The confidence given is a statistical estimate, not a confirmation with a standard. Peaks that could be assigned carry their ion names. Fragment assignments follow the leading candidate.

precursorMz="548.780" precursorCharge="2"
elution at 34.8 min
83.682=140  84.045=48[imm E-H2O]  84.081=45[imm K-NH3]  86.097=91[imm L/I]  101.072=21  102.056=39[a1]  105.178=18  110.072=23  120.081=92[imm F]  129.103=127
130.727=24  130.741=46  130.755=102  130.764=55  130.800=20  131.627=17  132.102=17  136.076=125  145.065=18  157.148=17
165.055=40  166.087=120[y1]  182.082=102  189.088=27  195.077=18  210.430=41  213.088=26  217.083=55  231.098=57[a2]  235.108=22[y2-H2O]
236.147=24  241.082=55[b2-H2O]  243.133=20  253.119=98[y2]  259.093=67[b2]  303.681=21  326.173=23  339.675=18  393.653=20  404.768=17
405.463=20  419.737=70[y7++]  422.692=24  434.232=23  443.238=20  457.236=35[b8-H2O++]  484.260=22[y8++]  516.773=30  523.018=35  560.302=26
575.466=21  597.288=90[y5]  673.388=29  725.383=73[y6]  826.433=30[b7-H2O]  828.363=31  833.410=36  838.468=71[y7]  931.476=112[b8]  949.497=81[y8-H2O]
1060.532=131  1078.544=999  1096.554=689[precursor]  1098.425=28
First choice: EELKKSESF
Confidence: very high, 99%
Modifications: none
Molecular formula: C48H77N11O18
Share of listed intensity explained: 43%
Backbone bonds with an ion: 6 of 8
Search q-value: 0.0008
Order not shown by the fragments: K5-E7

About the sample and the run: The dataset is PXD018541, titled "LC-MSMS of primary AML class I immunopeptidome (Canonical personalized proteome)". Sample organism: Homo sapiens. Experimental condition: material: xenograft tumor from NSG mouse; clinical group: acute myeloid leukemia; extract: MHC class I peptides. Digestion enzyme: none used. Mass spectrometer: Q Exactive HF.